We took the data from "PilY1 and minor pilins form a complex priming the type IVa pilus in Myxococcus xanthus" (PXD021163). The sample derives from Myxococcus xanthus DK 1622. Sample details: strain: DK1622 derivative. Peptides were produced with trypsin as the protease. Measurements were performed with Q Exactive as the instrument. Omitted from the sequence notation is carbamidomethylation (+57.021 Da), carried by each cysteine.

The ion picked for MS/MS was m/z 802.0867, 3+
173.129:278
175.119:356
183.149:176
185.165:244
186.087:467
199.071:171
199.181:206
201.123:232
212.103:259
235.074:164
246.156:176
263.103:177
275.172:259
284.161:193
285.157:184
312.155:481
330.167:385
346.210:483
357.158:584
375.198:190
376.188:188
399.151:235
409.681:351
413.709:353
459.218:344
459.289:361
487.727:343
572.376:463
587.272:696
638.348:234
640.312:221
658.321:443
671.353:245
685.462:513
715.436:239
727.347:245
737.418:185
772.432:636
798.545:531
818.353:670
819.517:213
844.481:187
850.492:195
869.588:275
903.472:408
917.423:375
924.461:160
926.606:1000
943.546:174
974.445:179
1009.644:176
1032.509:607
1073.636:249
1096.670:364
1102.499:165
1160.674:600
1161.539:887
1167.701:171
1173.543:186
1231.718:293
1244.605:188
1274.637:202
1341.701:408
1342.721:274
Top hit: CPVSTICVGQAASM[+15.9949]GALLLLAGAK
Match confidence: high
Modified residues: oxidation on M14
Molecular formula: C102H178N28O32S3
Calculated mass: 2403.2324 Da
Precursor error: +2.4 ppm
Intensity explained: 43%
Backbone bonds with an ion: 17 of 23
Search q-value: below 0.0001
Neutral mass: 2403.238 Da
Peak annotations: y2-NH3 at 201.123, y3 at 275.172, int PVS at 284.161, int VGQ at 285.157, y4 at 346.210, b3 at 357.158, y5 at 459.289, y6 at 572.376, b6-H2O at 640.312, b6 at 658.321, y7 at 685.462, y8 at 798.545, b7 at 818.353, y9 at 869.588, b8 at 917.423, y10 at 926.606, b9 at 974.445, y11-CH4SO at 1009.644, y11 at 1073.636, y12-CH4SO at 1096.670, b10 at 1102.499, y12 at 1160.674, b11 at 1173.543, y13 at 1231.718
Further peaks fit a co-eluting peptide: ESLIEEMGQVLEAR (2+), giving y1 at 175.119, y2 at 246.156, b3 at 330.167, y3 at 375.198, y7 at 772.432, y8 at 903.472, y9 at 1032.509, y11 at 1274.637